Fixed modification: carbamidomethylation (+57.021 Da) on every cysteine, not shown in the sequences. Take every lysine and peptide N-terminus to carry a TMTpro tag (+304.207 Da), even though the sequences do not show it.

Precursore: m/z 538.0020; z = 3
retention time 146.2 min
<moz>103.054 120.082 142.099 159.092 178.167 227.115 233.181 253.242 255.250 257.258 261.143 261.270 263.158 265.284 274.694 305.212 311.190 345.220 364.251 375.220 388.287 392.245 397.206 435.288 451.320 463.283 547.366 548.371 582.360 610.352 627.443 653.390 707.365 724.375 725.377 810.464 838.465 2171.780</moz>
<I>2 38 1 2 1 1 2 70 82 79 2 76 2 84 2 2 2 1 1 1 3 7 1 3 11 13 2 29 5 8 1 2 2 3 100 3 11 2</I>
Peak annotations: 451.320 [y1 +K]; 548.371 [y2 +P]; 274.694 [y2++]; 392.245 [b1 +S]; 463.283 [b2 +A]; 610.352 [b3 +F]; 725.377 [b4 +D]; 838.465 [b5 +L]; 707.365 [b4-H2O]; 364.251 [a1]; 435.288 [a2]; 582.360 [a3]; 810.464 [a5]; 120.082 [imm. F]; 305.212 [tag ion]
Putative IDs:
- SAFDLLLPK	0.99
Intensity explained: 36% | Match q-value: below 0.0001 | Observed mass: 1610.984 Da | Order taken from the database: none

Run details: Taxon: Cricetulus griseus. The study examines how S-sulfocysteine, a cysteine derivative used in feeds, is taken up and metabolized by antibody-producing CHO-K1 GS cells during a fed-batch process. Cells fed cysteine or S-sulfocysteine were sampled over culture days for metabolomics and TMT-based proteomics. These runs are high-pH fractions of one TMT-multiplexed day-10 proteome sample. Conditions of this sample: run type: fraction series; strain: CHO-K1 GS; material: cells; extract: tryptic peptides, high pH reversed-phase fraction; fraction: fraction 4. The digest was prepared with trypsin. These spectra were measured on timsTOF Pro.